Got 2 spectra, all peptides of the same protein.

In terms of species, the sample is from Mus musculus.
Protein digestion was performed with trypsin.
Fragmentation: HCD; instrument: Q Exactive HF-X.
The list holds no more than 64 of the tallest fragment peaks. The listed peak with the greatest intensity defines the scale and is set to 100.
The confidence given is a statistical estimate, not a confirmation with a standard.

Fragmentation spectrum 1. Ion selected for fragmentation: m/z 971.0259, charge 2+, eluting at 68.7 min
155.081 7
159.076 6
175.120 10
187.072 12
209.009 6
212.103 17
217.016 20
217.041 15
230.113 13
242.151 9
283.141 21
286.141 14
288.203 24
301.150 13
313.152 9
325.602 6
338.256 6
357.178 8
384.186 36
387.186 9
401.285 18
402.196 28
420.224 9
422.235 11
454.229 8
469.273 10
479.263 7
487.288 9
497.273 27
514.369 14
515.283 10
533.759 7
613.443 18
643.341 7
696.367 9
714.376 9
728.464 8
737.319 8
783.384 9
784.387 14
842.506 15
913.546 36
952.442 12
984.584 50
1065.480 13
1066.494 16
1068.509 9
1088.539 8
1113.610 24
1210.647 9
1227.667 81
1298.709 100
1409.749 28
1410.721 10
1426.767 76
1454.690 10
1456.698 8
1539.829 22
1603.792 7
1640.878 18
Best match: ATQTLQANEAANDVLILR
Confidence in the match: 99%
Fragment ions: y1+ (175.12), y2+ (288.20), y3+ (401.29), y4+ (514.37), y5+ (613.44), y6+ (728.46), y7+ (842.51), y8+ (913.55), y9+ (984.58), y10+ (1113.61), y11+ (1227.67), y12+ (1298.71), y13+ (1426.77), y14+ (1539.83), y15+ (1640.88), b3+ (301.15), b4+ (402.20), b5+ (515.28), b6+ (643.34), b7+ (714.38), y11-NH3+ (1210.65), y13-NH3+ (1409.75), b2-H2O+ (155.08), b3-H2O+ (283.14), b4-H2O+ (384.19), b5-H2O+ (497.27), b7-H2O+ (696.37), a5+ (487.29), internal TQ-H2O (212.10), internal TQ (230.11), internal LQ (242.15)

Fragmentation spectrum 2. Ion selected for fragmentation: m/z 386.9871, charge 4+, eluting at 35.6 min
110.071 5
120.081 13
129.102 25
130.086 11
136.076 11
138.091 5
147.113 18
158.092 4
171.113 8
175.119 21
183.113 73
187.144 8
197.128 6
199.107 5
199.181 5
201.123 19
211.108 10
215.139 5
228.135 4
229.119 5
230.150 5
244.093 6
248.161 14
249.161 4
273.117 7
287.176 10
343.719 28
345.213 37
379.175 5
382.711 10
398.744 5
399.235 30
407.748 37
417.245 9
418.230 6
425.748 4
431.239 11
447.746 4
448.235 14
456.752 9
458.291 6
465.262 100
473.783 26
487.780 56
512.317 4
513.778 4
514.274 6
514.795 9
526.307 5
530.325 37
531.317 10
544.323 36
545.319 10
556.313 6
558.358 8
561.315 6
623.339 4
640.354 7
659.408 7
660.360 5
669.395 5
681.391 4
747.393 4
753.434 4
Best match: QRPRPEPLIIPTK
Confidence in the match: 99%
Fragment ions: y1+ (147.11), y2+ (248.16), y3+ (345.21), b6++ (382.71), b7++ (431.24), b8++ (487.78), b9++ (544.32), y1-H2O+ (129.10), y1-NH3+ (130.09), y2-H2O+ (230.15), b6-NH3+ (747.39)

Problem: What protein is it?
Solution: Mitotic deacetylase associated SANT domain protein (Mideas, E9Q2I4).

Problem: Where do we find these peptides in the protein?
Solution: QRPRPEPLIIPTK (594-606), ATQTLQANEAANDVLILR (962-979).

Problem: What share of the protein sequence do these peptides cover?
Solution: Residue count: 31 covered of 1089 total (3%).